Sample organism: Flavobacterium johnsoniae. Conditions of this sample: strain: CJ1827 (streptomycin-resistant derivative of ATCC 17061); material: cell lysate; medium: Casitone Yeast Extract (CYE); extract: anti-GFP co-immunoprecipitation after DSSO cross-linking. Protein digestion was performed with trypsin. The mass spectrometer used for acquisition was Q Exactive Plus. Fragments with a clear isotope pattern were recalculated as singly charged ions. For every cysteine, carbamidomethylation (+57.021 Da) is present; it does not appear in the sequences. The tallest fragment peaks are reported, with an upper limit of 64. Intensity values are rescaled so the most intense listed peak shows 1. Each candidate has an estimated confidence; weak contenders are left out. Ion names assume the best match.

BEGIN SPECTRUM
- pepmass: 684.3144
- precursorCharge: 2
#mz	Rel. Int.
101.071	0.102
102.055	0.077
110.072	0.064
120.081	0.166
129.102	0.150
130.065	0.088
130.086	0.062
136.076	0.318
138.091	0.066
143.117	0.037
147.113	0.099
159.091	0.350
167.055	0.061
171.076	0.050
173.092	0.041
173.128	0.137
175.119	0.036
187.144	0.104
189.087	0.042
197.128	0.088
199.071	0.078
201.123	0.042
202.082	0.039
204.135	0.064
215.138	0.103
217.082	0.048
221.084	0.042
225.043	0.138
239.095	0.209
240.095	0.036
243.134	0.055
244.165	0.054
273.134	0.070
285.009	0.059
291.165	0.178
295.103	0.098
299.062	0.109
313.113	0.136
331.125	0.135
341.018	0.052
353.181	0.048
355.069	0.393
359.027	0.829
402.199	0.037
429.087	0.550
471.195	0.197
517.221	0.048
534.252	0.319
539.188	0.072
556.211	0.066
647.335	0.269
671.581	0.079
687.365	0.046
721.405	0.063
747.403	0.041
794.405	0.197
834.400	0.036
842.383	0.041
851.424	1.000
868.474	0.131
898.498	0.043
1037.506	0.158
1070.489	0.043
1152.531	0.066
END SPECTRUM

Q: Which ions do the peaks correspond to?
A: 147.113 = y1 +K, 204.135 = y2 +G, 291.165 = y3 +S, 534.252 = y5 +NE, 647.335 = y6 +I, 794.405 = y7 +F, 851.424 = y8 +G, 1037.506 = y9 +W, 217.082 = b2 +ES, 331.125 = b3 +N, 129.102 = y1-H2O, 130.086 = y1-NH3, 402.199 = y4-H2O, 517.221 = y5-NH3, 834.400 = y8-NH3, 199.071 = b2-H2O, 313.113 = b3-H2O, 556.211 = b5-H2O, 102.055 = a1, 189.087 = a2, 202.082 = internal SN, 120.081 = Imm-F, 159.091 = Imm-W

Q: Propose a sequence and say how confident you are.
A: ESNWGFINESGK (0.99)

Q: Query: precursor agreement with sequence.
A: m/z calculated: 684.3149. Resulting error: -0.8 ppm.